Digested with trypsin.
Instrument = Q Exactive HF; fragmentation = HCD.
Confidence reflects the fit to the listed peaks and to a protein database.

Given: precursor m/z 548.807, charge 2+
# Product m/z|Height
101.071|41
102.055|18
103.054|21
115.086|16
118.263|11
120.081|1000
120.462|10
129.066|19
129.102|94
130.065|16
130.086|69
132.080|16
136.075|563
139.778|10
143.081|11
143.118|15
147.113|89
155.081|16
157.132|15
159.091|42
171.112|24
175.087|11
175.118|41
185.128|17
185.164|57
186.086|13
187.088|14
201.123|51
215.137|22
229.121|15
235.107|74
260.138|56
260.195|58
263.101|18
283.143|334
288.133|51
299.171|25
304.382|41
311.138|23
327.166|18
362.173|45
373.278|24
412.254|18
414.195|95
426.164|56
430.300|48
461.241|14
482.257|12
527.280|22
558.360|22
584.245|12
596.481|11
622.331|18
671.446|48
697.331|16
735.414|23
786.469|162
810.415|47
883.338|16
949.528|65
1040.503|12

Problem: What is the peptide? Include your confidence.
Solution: FYDIQGLLK
Match probability: 99%
Next best: none

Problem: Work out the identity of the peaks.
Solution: 101.071: immonium Q, 120.081: immonium F, 129.102: y1-H2O, 130.086: y1-NH3, 136.075: immonium Y, 143.118: int GL-CO, 147.113: y1, 171.112: int GL, 186.086: int QG, 260.195: y2, 283.143: a2, 299.171: int IQG, 311.138: b2, 373.278: y3, 412.254: int IQGL, 414.195: int DIQG, 426.164: b3, 430.300: y4, 558.360: y5, 671.446: y6, 786.469: y7, 949.528: y8

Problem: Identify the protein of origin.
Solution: adenine phosphoribosyltransferase (PCOR1329_LOCUS19881, A0ABN9RGG5, Prorocentrum cordatum), residues 175 to 183.

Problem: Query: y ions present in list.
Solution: y1, y2, y3, y4, y5, y6, y7 and y8.